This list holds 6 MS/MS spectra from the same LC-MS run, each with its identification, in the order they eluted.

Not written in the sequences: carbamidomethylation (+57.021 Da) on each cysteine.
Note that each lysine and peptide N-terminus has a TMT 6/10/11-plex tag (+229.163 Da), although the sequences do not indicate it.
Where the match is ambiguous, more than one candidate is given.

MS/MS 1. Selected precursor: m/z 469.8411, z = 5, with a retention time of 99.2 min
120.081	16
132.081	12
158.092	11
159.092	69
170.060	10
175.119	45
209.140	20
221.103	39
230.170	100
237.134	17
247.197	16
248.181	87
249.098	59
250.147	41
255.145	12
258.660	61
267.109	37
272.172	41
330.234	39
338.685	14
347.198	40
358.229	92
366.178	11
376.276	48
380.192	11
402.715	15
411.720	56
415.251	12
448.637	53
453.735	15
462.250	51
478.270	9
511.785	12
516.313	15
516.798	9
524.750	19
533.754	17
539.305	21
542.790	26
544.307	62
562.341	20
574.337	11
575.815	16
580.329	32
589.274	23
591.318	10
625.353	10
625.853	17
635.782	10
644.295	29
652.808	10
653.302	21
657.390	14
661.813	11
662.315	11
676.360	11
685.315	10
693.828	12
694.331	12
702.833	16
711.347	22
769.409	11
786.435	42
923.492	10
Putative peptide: QWLEHVQQEDEHQRPR as its M+1 isotope (almost certain)
Theoretical neutral mass: 2343.1671 Da | Backbone bonds with an ion: 12 of 15 | Organism: Homo sapiens
Labelled peaks: 230.170 -> cleaved tag, 358.229 -> b1+, 159.092 -> immonium W, 544.307 -> b2+, 249.098 -> internal EH-H2O, 411.720 -> y6++, 462.250 -> b5++, 175.119 -> y1+, 786.435 -> b4+, 272.172 -> y2+, 347.198 -> y5++, 330.234 -> a1+, 267.109 -> internal EH, 589.274 -> y9-NH3++, 711.347 -> y11++, 653.302 -> y10-NH3++, 539.305 -> y4-NH3+, 209.140 -> internal HV-CO, 524.750 -> y8-H2O++, 237.134 -> internal HV, 533.754 -> y8++, 702.833 -> y11-NH3++, 575.815 -> b7++, 516.313 -> a2+, 453.735 -> b5-NH3++, 402.715 -> y6-H2O++, 657.390 -> b3+, 338.685 -> y5-NH3++, 255.145 -> y2-NH3+, 511.785 -> b6++, 380.192 -> internal LEH, 662.315 -> y10++ 13C, 661.813 -> y10++, 158.092 -> y1-NH3+, 366.178 -> internal EHV, 769.409 -> b4-NH3+, 676.360 -> y5-NH3+, 652.808 -> y10-H2O++, 923.492 -> b5+

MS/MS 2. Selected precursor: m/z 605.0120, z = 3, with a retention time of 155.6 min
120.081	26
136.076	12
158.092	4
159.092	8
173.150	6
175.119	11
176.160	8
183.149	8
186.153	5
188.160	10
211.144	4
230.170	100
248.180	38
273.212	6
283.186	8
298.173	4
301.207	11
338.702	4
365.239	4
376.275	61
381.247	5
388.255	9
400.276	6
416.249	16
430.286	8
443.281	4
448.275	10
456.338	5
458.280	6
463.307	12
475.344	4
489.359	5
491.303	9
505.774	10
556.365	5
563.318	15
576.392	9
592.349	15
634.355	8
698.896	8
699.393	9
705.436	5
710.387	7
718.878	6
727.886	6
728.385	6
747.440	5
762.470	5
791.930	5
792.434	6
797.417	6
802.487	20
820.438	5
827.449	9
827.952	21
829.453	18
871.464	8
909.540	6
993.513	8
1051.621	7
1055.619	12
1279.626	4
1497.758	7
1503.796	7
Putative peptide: WFFSGRPLTDK as its M+1 isotope (almost certain)
Theoretical neutral mass: 1811.0136 Da | Backbone bonds with an ion: 9 of 10 | Organism: Homo sapiens
Labelled peaks: 230.170 -> cleaved tag, 376.275 -> y1+, 120.081 -> immonium F, 802.487 -> y5+, 416.249 -> b1+, 592.349 -> y3+, 563.318 -> b2+, 505.774 -> b6++, 491.303 -> y2+, 699.393 -> y10++ 13C, 388.255 -> a1+, 698.896 -> y10++, 993.513 -> b6-NH3+, 159.092 -> immonium W, 710.387 -> b3+, 797.417 -> b4+, 718.878 -> b10++, 705.436 -> y4+

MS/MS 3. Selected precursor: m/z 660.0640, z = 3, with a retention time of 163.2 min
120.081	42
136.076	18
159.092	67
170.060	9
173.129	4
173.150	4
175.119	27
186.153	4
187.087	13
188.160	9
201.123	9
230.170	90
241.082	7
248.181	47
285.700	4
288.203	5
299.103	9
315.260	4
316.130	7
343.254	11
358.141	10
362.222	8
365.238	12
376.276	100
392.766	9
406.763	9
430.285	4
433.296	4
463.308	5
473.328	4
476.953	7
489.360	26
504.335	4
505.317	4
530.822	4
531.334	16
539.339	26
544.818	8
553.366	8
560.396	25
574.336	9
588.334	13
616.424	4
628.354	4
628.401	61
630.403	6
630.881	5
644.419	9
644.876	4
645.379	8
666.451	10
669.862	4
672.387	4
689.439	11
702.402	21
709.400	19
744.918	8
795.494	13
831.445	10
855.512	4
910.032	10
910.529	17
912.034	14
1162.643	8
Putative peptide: LARLEFESLEALK as its M+1 isotope (almost certain)
Theoretical neutral mass: 1976.1712 Da | Backbone bonds with an ion: 9 of 12 | Organism: Homo sapiens
Labelled peaks: 376.276 -> y1+, 230.170 -> cleaved tag, 120.081 -> immonium F, 489.360 -> y2+, 560.396 -> y3+, 709.400 -> b10++, 588.334 -> b8++, 795.494 -> b5-NH3+, 689.439 -> y4+, 343.254 -> b1+, 666.451 -> b4-NH3+, 406.763 -> b5++, 574.336 -> y8-H2O++, 744.918 -> b11++, 544.818 -> b7++, 553.366 -> b3-NH3+, 645.379 -> b9++ 13C, 644.876 -> b9++, 315.260 -> a1+, 285.700 -> b3++

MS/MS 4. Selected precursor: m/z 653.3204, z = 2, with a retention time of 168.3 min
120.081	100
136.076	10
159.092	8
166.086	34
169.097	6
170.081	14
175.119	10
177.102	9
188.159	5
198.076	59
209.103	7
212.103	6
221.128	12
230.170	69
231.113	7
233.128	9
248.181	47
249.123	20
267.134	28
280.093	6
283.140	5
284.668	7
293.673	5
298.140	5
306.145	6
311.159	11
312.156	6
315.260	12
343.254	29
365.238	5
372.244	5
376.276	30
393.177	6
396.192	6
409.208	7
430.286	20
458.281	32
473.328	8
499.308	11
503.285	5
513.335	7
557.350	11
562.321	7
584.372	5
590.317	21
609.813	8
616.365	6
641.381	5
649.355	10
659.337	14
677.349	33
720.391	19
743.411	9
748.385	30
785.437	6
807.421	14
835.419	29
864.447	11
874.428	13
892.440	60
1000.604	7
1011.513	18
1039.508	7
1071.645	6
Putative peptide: LSCSASGFTF (almost certain)
Theoretical neutral mass: 1304.6274 Da | Backbone bonds with an ion: 9 of 9 | Organism: Homo sapiens
Labelled peaks: 120.081 -> immonium F, 230.170 -> cleaved tag, 892.440 -> b7+, 166.086 -> y1+, 677.349 -> b4+, 748.385 -> b5+, 835.419 -> b6+, 343.254 -> b1+, 267.134 -> y2+, 590.317 -> b3+, 249.123 -> y2-H2O+, 430.286 -> b2+, 720.391 -> a5+, 1011.513 -> a8+, 659.337 -> b4-H2O+, 807.421 -> a6+, 874.428 -> b7-H2O+, 315.260 -> a1+, 864.447 -> a7+, 649.355 -> a4+, 562.321 -> a3+, 1039.508 -> b8+, 393.177 -> internal SGFT, 306.145 -> internal GFT, 396.192 -> y3-H2O+

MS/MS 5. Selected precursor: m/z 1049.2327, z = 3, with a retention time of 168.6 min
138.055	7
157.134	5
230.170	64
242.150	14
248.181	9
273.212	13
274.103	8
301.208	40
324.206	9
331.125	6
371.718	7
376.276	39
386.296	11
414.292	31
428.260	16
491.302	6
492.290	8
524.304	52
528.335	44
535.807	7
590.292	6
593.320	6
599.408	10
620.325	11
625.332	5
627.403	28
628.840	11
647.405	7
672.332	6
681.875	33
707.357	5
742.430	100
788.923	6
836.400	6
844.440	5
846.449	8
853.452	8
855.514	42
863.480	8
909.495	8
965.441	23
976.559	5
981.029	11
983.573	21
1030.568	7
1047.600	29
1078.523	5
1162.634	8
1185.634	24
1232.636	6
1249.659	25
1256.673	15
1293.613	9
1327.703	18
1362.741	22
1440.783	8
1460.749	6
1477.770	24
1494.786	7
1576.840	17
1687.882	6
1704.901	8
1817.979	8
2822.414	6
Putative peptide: AINVDLQSDAALQVDISDALSERDK as its M+1 isotope (almost certain)
Theoretical neutral mass: 3143.6716 Da | Backbone bonds with an ion: 22 of 24 | Organism: Homo sapiens
Labelled peaks: 742.430 -> b5+, 230.170 -> cleaved tag, 524.304 -> y7++, 528.335 -> b3+, 855.514 -> b6+, 301.208 -> b1+, 376.276 -> y1+, 681.875 -> y10++, 414.292 -> b2+, 1047.600 -> y7+, 627.403 -> b4+, 1249.659 -> y9+, 1477.770 -> y11+, 1185.634 -> b9+, 1362.741 -> y10+, 983.573 -> b7+, 1327.703 -> b11+, 1576.840 -> y12+, 1256.673 -> b10+, 242.150 -> internal LQ, 273.212 -> a1+, 386.296 -> a2+, 599.408 -> a4+, 324.206 -> y3++, 909.495 -> y14++, 1704.901 -> y13+, 1817.979 -> y14+, 846.449 -> y5-NH3+, 863.480 -> y5+, 274.103 -> internal SDA, 1162.634 -> y8+, 1440.783 -> b12+, 647.405 -> y3+, 1030.568 -> y7-NH3+, 1687.882 -> y13-NH3+, 491.302 -> y2+, 1460.749 -> y11-NH3+, 788.923 -> y12++, 331.125 -> internal QSD, 1232.636 -> y9-NH3+, 625.332 -> y9++, 844.440 -> y13-NH3++, 976.559 -> y6+

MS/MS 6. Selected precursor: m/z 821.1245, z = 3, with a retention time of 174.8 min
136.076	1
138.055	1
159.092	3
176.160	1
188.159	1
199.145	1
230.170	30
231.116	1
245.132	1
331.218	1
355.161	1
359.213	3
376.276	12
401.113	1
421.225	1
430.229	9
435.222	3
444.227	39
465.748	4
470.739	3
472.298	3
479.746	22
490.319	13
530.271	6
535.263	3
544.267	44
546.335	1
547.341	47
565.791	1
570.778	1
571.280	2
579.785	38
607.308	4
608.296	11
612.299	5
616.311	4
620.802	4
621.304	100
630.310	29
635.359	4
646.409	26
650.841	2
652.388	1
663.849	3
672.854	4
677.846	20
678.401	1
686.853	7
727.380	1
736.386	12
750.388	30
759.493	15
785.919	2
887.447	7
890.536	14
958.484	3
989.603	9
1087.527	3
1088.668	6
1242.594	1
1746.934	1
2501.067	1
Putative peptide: ELYDHAEATIVVMLVGNK as its M+1 isotope (almost certain)
Theoretical neutral mass: 2459.3500 Da | Backbone bonds with an ion: 17 of 17 | Organism: Homo sapiens
Labelled peaks: 621.304 -> b9-H2O++, 547.341 -> y3+, 544.267 -> b7++, 444.227 -> b5++, 579.785 -> b8++, 750.388 -> b4+, 230.170 -> cleaved tag, 630.310 -> b9++, 646.409 -> y4+, 479.746 -> b6++, 677.846 -> b10-H2O++, 759.493 -> y5+, 890.536 -> y6+, 490.319 -> y2+, 736.386 -> b11++, 376.276 -> y1+, 989.603 -> y7+, 887.447 -> b5+, 686.853 -> b10++, 1088.668 -> y8+, 635.359 -> b3+, 435.222 -> b5-H2O++, 535.263 -> b7-H2O++, 958.484 -> b6+, 359.213 -> b1+, 472.298 -> b2+, 1087.527 -> b7+, 470.739 -> b6-H2O++, 785.919 -> b12++, 571.280 -> b8-H2O++ 13C, 136.076 -> immonium Y, 331.218 -> a1+, 231.116 -> internal VM, 245.132 -> internal ML, 727.380 -> b11-H2O++, 570.778 -> b8-H2O++, 199.145 -> internal VV

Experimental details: The specimen is from Homo sapiens. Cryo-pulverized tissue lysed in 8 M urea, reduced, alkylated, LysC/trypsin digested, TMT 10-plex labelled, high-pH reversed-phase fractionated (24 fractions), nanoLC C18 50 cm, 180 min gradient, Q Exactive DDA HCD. Sample details: material: lung tissue; clinical group: never-smoker lung adenocarcinoma without EGFR or ALK alteration; extract: tryptic peptides, high-pH reversed-phase fraction, global proteome; fraction: 8. The digestion used trypsin. Acquisition details: instrument Q Exactive, fragmentation HCD.